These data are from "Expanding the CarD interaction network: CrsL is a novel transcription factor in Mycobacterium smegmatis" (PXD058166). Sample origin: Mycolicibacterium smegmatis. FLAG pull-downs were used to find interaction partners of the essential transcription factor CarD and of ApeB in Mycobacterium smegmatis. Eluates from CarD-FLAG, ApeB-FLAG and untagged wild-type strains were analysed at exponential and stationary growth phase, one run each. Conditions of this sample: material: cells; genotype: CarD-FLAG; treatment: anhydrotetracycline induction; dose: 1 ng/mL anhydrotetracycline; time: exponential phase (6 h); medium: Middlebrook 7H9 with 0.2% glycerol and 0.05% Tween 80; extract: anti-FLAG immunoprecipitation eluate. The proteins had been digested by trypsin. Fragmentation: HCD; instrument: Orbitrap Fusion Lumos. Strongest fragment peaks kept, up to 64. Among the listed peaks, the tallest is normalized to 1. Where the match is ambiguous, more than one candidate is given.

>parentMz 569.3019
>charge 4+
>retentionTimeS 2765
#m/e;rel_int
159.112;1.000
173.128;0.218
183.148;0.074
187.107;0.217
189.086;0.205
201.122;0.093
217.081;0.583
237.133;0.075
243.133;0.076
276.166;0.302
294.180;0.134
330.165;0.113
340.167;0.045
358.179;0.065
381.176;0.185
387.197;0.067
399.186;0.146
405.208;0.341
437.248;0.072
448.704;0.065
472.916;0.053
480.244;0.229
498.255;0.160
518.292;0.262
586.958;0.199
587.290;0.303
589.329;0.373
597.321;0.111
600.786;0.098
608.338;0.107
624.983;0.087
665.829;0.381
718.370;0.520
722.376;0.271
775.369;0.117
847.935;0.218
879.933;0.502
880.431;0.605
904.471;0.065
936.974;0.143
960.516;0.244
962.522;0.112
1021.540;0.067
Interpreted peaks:
276.166,y(2)
405.208,y(3)
518.292,y(4)
589.329,y(5)
718.370,y(6)
399.186,b(4)
498.255,b(5)
597.321,b(6)
665.829,b(13) 2+
722.376,b(14) 2+
387.197,y(3)-H2O
381.176,b(4)-H2O
480.244,b(5)-H2O
What it could be:
* [+26.0157]-VGDTVVYPHHGAALIEAIETR (highly likely, 85%)
Precursor error: -0.9 ppm
Bonds covered: 10 of 20
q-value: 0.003
Measured neutral mass: 2273.178 Da
Order not fixed by the main ion series: V1-T4, Y7-A13, T20-R21